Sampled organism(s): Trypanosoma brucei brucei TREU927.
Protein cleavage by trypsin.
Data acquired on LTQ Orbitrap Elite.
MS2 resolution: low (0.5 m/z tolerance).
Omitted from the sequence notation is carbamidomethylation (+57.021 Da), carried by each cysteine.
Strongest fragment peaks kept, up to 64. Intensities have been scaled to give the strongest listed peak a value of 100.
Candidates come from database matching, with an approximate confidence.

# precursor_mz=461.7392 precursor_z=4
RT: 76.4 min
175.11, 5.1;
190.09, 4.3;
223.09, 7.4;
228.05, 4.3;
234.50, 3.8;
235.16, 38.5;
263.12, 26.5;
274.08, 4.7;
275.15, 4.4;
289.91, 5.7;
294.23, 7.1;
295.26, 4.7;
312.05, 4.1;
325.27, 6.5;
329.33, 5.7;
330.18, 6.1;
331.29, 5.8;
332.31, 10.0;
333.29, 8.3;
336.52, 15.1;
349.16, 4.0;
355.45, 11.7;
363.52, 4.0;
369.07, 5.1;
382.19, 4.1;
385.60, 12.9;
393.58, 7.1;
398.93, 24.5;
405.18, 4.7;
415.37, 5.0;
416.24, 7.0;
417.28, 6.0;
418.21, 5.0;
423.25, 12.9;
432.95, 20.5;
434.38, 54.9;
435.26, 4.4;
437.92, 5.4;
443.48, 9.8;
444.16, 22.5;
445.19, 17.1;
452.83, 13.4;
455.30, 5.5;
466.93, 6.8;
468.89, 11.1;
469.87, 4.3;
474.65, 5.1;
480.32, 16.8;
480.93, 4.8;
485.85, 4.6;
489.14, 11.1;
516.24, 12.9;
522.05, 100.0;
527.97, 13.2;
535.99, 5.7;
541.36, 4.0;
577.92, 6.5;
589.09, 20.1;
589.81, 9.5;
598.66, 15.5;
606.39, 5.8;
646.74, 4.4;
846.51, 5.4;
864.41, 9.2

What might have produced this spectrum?
1) DFCIINTLASFLHHR (99%)

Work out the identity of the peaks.
mz,ion
175.11,y1
235.16,a2
263.12,b2
294.23,y2-18
312.05,y2
355.45,y5^2+ or y9-18^3+
398.93,y6^2+
405.18,b3-18
423.25,b3
432.95,b7^2+
434.38,y7^2+
480.32,b8-18^2+
489.14,b8^2+
522.05,y13-18^3+
527.97,y13^3+
541.36,y9^2+
598.66,y10^2+
864.41,b7

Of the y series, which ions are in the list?
y1, y2, y6, y7, y9, y10 and y13.

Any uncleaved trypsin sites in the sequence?
No missed sites.